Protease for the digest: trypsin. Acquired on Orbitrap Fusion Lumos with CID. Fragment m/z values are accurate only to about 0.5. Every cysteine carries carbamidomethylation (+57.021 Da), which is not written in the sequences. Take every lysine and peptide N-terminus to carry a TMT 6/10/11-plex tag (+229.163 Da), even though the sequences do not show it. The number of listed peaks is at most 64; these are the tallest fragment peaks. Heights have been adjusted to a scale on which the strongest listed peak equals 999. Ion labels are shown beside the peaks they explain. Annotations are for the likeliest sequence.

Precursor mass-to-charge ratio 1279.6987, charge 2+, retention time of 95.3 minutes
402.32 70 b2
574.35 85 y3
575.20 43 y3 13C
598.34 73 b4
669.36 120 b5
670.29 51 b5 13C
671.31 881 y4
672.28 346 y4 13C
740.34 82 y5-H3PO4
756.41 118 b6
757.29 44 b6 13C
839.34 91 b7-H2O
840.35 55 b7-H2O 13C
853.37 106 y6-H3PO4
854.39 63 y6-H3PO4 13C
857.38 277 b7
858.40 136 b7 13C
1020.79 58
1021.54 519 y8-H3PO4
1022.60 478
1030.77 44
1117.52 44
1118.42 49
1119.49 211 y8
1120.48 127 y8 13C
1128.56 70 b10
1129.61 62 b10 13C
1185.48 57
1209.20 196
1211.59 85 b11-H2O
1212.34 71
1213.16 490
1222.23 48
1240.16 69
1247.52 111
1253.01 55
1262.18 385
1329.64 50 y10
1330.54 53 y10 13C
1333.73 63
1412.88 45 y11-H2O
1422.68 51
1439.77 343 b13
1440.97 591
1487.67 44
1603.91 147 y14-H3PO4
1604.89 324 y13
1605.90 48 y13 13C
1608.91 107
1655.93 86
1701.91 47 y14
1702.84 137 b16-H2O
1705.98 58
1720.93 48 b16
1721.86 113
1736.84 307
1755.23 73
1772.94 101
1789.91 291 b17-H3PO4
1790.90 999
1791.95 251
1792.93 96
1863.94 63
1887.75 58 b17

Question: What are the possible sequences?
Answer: TAPVASTPSSTPIPALS[+79.9663]PPTK (0.99)

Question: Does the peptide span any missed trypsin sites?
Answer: No missed sites.

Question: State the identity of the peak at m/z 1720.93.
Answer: The ion b16 gives the peak at m/z 1720.93; it corresponds to the first 16 residues (TAPVASTPSSTPIPAL), charge 1+.

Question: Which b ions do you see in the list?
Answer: b2, b4, b5, b6, b7, b10, b13, b16 and b17.